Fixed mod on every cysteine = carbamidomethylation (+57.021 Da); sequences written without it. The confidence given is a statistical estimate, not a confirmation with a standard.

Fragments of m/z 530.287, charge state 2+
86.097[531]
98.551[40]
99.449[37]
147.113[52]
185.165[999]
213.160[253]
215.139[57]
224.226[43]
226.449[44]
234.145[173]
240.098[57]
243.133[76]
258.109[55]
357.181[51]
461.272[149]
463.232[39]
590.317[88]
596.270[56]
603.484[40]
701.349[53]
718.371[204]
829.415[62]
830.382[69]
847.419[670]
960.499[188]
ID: VLEQENLSK
Probability: 0.99
Mods: none
Matched intensity: 91%
Bond coverage: 7 of 8
From protein: Tropomyosin (BJF96_g1428, A0A2J8D5W4)
Organism: Verticillium dahliae
Observed mass: 1058.559 Da
Residues the ladder does not order: N6-L7
Matched peaks: 86.097: imm. L/I, 147.113: y_1, 185.165: a_2, 213.160: b_2, 215.139: internal-LE-28, 234.145: y_2, 240.098: internal-EQ-18, 243.133: internal-LE, 258.109: internal-EQ, 461.272: y_4, 590.317: y_5, 701.349: y_6-17, 718.371: y_6, 829.415: y_7-18, 830.382: y_7-17, 847.419: y_7, 960.499: y_8

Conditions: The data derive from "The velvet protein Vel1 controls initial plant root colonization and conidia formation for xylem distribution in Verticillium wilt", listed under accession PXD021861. The analysed material came from Verticillium dahliae JR2. Experimental condition: strain: JR2; material: mycelium; medium: potato dextrose medium; time: 72 h growth; extract: GFP-Trap affinity pull-down. Protease for the digest: trypsin. Spectra from Q Exactive HF. Charge deconvolution was applied to those fragments whose charge was readable.